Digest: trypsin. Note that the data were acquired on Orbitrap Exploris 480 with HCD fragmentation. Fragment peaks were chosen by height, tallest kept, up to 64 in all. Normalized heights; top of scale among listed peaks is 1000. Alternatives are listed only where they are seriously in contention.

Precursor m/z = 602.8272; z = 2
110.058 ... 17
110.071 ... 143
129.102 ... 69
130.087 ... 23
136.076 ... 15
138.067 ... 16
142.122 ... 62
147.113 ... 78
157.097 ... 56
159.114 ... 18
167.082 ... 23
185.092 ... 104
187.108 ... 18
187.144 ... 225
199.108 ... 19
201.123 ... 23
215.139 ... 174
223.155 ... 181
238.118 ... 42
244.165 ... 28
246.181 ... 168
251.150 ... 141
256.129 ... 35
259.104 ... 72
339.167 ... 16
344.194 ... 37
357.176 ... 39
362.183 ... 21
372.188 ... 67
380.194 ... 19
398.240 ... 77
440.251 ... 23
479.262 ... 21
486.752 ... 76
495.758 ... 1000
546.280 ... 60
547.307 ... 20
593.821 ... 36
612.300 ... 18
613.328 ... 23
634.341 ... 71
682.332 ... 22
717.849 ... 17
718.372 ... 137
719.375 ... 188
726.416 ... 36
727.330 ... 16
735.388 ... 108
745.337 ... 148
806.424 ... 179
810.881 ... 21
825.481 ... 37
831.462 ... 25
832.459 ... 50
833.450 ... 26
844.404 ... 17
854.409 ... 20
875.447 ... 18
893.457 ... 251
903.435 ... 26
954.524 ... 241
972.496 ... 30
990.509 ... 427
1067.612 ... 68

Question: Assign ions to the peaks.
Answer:
129.102 y1-H2O
130.087 y1-NH3
147.113 y1
157.097 int. PS-CO
159.114 int. SV-CO
167.082 int. PS-H2O
185.092 int. PS
187.108 int. SV
187.144 a2
199.108 int. TP
215.139 b2
238.118 int. PSA-H2O
246.181 y2
256.129 int. PSA
357.176 int. TPSA
486.752 y10-H2O(2+)
495.758 y10(2+)
546.280 y11(2+)
547.307 y5
593.821 precursor-H2O(2+)
634.341 y6
735.388 y7
806.424 y8
875.447 y9-H2O
893.457 y9
972.496 y10-H2O
990.509 y10

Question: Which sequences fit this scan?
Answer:
  ITPSATSSVDVK - 99%

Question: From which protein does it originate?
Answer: Cysteine--tRNA ligase (cysS, A0A139KT92, Bacteroides intestinalis), residues 354 to 365.

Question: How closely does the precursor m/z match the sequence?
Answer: Computed m/z 602.8246, giving +4.3 ppm error.